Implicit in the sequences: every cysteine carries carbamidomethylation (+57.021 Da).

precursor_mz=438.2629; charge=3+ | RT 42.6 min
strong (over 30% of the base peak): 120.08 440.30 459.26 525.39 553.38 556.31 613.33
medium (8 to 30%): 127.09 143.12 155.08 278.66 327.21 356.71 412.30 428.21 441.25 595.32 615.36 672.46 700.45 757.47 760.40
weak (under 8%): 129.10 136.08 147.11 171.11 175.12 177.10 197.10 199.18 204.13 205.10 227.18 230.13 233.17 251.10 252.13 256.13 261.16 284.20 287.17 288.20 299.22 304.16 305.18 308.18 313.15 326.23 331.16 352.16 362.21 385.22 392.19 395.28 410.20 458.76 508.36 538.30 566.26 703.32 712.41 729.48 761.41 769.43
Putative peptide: [Acetyl]-KGVLLFGPPGTGK
Conf.: fairly confident, 90%
Modified residues: acetylation on the N-terminus | Calculated mass: 1311.7551 Da | Mass error: +9.0 ppm | Matched intensity: 50% | Protein match: 26S proteasome regulatory subunit 7 (PSMC2, P35998) | Position in protein: 210-222 | Observed mass: 1311.767 Da
Peak assignments: immonium F (120.08), internal GP-CO (127.09), y1-H2O (129.10), a1 (143.12), y1 (147.11), internal GP (155.08), b1 (171.11), internal FG-CO (177.10), internal LL-CO (199.18), y2 (204.13), internal FG (205.10), internal LL (227.18), y5(2+) (230.13), internal LF-CO (233.17), internal GPP (252.13), internal PGT (256.13), internal LF (261.16), y6(2+) (278.66), y3-H2O (287.17), y3 (305.18), internal PGTG (313.15), y4 (362.21), internal PPGTG (410.20), y5-H2O (441.25), y5 (459.26), y6-H2O (538.30), y6 (556.31), y7-H2O (595.32), y7 (613.33), y8 (760.40)

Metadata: The biological source of the sample is Homo sapiens. The technique used to fragment the peptides was HCD.